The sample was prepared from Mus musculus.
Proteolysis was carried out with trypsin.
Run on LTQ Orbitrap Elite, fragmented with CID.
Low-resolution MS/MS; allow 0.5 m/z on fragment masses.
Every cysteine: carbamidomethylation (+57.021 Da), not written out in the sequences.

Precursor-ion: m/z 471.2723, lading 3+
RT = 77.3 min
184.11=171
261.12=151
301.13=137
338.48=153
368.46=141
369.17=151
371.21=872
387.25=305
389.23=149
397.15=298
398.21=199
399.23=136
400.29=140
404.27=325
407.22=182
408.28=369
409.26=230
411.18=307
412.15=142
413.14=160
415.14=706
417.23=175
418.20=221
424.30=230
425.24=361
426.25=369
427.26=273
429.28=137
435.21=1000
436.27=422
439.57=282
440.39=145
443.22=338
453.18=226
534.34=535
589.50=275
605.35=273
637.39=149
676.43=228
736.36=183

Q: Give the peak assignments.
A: 387.25 (y3), 534.34 (y4), 605.35 (y5), 676.43 (y6), 589.50 (y11^2), 453.18 (b4), 637.39 (b6), 736.36 (b7), 404.27 (b8^2), 435.21 (b4-18), 369.17 (b7^2 or y3-18)

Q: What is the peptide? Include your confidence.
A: SFFAALVAAFVLR (0.99)

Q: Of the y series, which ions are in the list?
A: y3, y4, y5, y6 and y11.

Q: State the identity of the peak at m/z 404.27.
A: m/z 404.27: b8^2, the first 8 residues (SFFAALVA), charge 2+.

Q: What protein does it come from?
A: H(+)/Cl(-) exchange transporter 3 (Clcn3, P51791), residues 352 to 364.